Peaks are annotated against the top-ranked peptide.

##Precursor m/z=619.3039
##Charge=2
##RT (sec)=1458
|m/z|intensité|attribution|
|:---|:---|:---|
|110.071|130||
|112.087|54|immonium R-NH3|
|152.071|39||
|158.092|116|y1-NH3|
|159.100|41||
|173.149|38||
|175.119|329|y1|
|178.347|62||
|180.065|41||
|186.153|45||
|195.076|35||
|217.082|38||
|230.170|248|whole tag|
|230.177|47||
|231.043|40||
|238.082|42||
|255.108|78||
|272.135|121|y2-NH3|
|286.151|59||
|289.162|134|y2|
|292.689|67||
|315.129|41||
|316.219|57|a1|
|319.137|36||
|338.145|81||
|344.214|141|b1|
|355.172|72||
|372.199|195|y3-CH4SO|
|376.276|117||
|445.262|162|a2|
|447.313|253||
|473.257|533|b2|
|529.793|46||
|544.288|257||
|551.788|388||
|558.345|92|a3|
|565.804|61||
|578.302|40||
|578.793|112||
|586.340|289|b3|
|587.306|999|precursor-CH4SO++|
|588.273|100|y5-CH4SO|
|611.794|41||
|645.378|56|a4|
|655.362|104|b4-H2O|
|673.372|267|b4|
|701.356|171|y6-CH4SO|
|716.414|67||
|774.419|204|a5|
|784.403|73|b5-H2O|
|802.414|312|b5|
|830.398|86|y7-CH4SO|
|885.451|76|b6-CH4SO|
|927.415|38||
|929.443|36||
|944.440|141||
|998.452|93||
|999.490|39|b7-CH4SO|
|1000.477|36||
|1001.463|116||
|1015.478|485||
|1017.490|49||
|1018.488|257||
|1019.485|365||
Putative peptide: [+229.1629]-NEISEM[+15.9949]NR [99%]
Chemical formula: C46[13C]4H85N14[15N]O19S | Monoisotopic mass: 1236.5971 Da | Precursor mass error: -3.1 ppm | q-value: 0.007 | Protein match: Keratin, type II cytoskeletal 7 (KRT7, P08729) | Protein's organism: Homo sapiens | Measured neutral mass: 1236.593 Da

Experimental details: The study covers Homo sapiens and Mus musculus. Sample conditions: material: patient-derived xenograft tumor; clinical group: ER-positive breast cancer; fraction: 05. The peptides result from digestion with trypsin. Instrument = LTQ Orbitrap; fragmentation = HCD.